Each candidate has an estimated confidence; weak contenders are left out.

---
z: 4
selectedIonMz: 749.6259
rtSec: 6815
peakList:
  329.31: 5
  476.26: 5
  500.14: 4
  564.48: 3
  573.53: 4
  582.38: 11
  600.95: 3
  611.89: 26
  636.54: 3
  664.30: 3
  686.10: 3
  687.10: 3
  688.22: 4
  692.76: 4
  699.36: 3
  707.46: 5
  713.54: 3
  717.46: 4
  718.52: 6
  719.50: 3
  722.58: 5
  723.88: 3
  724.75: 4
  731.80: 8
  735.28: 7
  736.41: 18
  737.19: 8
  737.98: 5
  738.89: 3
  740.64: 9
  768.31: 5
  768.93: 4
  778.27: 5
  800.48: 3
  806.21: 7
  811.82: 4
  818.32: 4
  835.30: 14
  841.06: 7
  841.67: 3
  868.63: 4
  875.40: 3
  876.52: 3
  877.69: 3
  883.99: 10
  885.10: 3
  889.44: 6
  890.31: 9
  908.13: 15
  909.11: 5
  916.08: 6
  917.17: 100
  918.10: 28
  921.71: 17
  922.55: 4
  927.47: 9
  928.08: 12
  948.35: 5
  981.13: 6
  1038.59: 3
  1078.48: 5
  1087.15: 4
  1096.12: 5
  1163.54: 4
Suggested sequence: SQIFSTAADNQPTVTIQVFEGERPMTK (99%)
Formula: C130H207N35O44S
Monoisotopic mass: 2994.4757 Da
Explained intensity: 39%
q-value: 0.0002
Measured neutral mass: 2994.474 Da
Marked peaks:
* 582.38 = b11 2+
* 611.89 = y16 3+
* 664.30 = b6
* 735.28 = b7
* 768.31 = y13 2+
* 818.32 = y7
* 868.63 = y15 2+
* 908.13 = y16-H2O 2+
* 917.17 = y16 2+
* 927.47 = y25 3+
* 981.13 = y17 2+
* 1163.54 = b11

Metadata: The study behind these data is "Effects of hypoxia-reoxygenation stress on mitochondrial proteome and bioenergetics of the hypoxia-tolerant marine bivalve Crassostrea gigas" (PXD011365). This one is from Magallana gigas. The study asks how hypoxia-reoxygenation stress changes mitochondrial function and the mitochondrial proteome and phosphoproteome of the hypoxia-tolerant Pacific oyster. Gill mitochondria from oysters exposed to normoxia (control), 24 h hypoxia, or hypoxia followed by 1 h reoxygenation were analysed. Total mitochondrial proteome (n=3 per condition) and phosphoprotein-enriched fractions (n=5 per condition) were measured. Recorded for this sample: material: gill mitochondria; extract: phosphoprotein-enriched mitochondrial proteins. The protease used was trypsin. Note that fragmentation was by CID. Low-resolution MS/MS; allow 0.5 m/z on fragment masses.